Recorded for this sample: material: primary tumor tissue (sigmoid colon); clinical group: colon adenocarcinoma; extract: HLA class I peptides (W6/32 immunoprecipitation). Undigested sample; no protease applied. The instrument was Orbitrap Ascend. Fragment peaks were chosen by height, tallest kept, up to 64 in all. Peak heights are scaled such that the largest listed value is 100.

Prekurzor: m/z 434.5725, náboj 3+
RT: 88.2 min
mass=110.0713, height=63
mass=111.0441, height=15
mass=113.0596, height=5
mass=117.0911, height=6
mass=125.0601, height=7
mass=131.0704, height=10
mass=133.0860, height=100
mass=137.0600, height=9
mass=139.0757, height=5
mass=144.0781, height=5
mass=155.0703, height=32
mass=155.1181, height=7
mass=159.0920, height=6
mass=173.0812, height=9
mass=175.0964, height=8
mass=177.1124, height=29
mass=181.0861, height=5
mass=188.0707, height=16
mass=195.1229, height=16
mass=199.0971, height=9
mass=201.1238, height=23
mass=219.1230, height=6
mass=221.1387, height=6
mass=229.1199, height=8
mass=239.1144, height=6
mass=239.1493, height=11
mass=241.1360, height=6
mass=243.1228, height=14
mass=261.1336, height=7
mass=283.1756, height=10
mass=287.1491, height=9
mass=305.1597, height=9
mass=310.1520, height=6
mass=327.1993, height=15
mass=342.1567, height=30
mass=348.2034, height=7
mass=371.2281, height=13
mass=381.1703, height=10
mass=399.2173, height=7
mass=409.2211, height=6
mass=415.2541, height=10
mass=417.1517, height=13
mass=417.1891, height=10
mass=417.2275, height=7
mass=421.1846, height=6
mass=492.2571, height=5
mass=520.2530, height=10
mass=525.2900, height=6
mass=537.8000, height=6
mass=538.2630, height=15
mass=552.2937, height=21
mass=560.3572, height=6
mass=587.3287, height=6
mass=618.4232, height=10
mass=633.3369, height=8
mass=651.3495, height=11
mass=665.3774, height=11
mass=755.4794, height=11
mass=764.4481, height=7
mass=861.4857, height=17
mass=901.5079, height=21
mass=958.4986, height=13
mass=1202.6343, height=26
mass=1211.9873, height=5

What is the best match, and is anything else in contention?
VEATHVLPLHW, probability 99%

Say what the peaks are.
- 110.0713: H immonium
- 342.1567: y2+
- 1202.6343: y10+
- 201.1238: a2+
- 552.2937: y4+
- 901.5079: y7+
- 538.2630: b5+
- 665.3774: y5+
- 520.2530: b5-H2O+
- 229.1199: b2+
- 764.4481: y6+
- 348.2034: int(PLH)
- 159.0920: W immonium
- 310.1520: int(ATH)
- 409.2211: int(ATHV)

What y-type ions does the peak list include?
y2, y4, y5, y6, y7 and y10.

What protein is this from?
Cell division cycle protein 23 homolog (CDC23, Q9UJX2), residues 193 to 203.

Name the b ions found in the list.
b2 and b5.

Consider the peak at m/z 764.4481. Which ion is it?
Peak m/z 764.4481 -> y6+: the last 6 residues (VLPLHW), charge 1+.